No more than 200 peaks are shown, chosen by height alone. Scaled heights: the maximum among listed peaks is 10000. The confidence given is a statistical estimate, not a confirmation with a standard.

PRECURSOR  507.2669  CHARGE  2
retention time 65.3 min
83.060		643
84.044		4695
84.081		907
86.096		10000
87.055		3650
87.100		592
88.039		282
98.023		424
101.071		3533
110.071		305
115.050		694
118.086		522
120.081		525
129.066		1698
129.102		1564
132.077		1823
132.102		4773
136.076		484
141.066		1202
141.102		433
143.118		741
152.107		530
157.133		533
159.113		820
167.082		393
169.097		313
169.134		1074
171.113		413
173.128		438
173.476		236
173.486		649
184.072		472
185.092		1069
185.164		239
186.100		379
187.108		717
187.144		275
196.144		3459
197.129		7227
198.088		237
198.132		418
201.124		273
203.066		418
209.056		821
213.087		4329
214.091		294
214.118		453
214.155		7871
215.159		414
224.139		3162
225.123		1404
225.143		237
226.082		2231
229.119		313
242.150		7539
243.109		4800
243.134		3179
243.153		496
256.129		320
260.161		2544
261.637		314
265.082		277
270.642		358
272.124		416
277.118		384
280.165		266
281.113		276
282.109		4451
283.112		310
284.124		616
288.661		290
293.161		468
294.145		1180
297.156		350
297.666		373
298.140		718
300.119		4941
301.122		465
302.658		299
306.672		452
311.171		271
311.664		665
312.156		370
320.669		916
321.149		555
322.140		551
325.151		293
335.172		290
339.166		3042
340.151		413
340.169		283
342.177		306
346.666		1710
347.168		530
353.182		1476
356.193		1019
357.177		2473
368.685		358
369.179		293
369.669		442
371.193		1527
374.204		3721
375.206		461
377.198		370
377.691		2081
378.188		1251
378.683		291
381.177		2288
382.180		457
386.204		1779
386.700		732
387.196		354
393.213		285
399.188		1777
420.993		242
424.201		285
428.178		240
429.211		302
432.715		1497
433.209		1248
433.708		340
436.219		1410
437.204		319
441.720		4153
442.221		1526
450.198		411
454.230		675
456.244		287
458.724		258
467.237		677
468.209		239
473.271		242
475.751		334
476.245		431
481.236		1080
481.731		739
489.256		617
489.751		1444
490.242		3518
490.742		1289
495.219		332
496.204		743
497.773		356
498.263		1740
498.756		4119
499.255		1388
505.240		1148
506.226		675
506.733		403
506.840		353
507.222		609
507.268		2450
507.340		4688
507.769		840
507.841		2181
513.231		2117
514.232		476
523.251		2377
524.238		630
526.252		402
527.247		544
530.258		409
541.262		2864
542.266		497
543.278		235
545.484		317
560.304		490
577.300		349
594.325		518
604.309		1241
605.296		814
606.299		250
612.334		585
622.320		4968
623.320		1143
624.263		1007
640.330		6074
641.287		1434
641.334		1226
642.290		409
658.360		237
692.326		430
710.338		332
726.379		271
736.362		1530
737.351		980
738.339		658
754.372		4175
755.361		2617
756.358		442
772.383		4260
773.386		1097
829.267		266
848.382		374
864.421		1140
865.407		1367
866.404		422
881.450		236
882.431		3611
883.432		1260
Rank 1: QLPDSVNQL, 0.99
Modifications: none | Elemental formula: C43H72N12O16 | Error: +0.3 ppm | Matched intensity: 59% | Taxon: Homo sapiens | Residues the ladder does not order: Q1-L2, P3-D4
Matched peaks: immonium Q-NH3 at 84.044, immonium L/I at 86.096, immonium N at 87.055, immonium L/I isotope at 87.100, immonium D at 88.039, a1 at 101.071, y1 at 132.102, SV-CO internal at 159.113, SV-H2O internal at 169.097, PD-CO internal at 185.092, SV internal at 187.108, DS internal at 203.066, PD internal at 213.087, PD internal isotope at 214.091, VN internal at 214.118, a2 at 214.155, a2 isotope at 215.159, b2-H2O at 224.139, b2-NH3 at 225.123, b2-H2O isotope at 225.143, b2 at 242.150, NQ internal at 243.109, y2-NH3 at 243.134, b2 isotope at 243.153, y2 at 260.161, PDS-H2O internal at 282.109, PDS-H2O internal isotope at 283.112, PDS internal at 300.119, PDS internal isotope at 301.122, VNQ internal at 342.177, y3-H2O at 356.193, y3-NH3 at 357.177, y3 at 374.204, y3 isotope at 375.206, PDSV internal at 399.188, SVNQ internal at 429.211, b4-H2O at 436.219, b4-NH3 at 437.204, b4 at 454.230, y4-NH3 at 456.244, y4 at 473.271, prec-H2O++ at 498.263, prec-NH3++ at 498.756, prec-NH3++ isotope at 499.255, prec++ at 507.268, prec++ isotope at 507.769, PDSVN internal at 513.231, PDSVN internal isotope at 514.232, b5-H2O at 523.251, b5-NH3 at 524.238, b5 at 541.262, b5 isotope at 542.266, y5-NH3 at 543.278, y5 at 560.304, a6 at 612.334, b6-H2O at 622.320, b6-H2O isotope at 623.320, b6 at 640.330, PDSVNQ internal at 641.287, b6 isotope at 641.334, PDSVNQ internal isotope at 642.290, a7 at 726.379, b7-H2O at 736.362, b7-NH3 at 737.351, b7 at 754.372, y7-NH3 at 755.361, y7-NH3 isotope at 756.358, y7 at 772.383, y7 isotope at 773.386, b8-H2O at 864.421, b8-NH3 at 865.407, b8-NH3 isotope at 866.404, b8 at 882.431, b8 isotope at 883.432

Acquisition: Origin (species): Homo sapiens. The study characterises the HLA class I immunopeptidome of an Ewing sarcoma cell line expressing HLA-A*02:01 to find presented epitopes of the tumour-associated antigen LOXHD1. Cells were analysed before and after interferon gamma exposure, and the eluted peptides were fractionated into pools before LC-MS. These peptides were analyzed without prior protease digestion. Fragment spectra were generated by HCD and measured on Orbitrap Fusion.